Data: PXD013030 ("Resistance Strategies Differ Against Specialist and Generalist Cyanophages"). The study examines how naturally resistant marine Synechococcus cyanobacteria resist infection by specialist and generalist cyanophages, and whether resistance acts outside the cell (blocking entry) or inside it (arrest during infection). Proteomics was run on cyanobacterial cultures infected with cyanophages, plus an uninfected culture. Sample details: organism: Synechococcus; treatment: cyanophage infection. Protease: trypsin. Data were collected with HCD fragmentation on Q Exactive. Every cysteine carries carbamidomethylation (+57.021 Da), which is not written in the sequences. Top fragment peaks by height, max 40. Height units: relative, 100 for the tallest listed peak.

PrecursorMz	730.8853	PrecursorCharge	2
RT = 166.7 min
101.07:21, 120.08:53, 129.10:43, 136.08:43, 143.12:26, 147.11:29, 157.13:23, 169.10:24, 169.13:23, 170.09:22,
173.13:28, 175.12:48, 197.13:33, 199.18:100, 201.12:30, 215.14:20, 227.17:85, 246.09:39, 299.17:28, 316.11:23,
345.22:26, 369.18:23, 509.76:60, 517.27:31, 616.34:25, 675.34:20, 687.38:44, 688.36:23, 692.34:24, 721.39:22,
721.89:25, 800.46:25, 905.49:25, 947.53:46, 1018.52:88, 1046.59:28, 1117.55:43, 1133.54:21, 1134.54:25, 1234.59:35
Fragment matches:
ion	m/z
a(2)+	199.18
y(10)+	1018.52
b(2)+	227.17
y(10)++	509.76
imm. F	120.08
y(1)-H2O+	129.10
y(12)+	1234.59
y(2)-NH3+	201.12
y(1)+	147.11
y(11)+ isotope	1134.54
int. PAEA	369.18
y(7)+	721.39
y(11)+	1133.54
Sequence: LLTDPAEAADFVAK (prob. 90%)
Modifications: none
Chemical formula: C66H105N15O22
Calculated monoisotopic mass: 1459.7559 Da
Precursor mass error: +0.1 ppm
Bonds covered: 5 of 13
Peptide ends: one end was not made by the enzyme
Residues the ladder does not order: P5-E7, A8-A13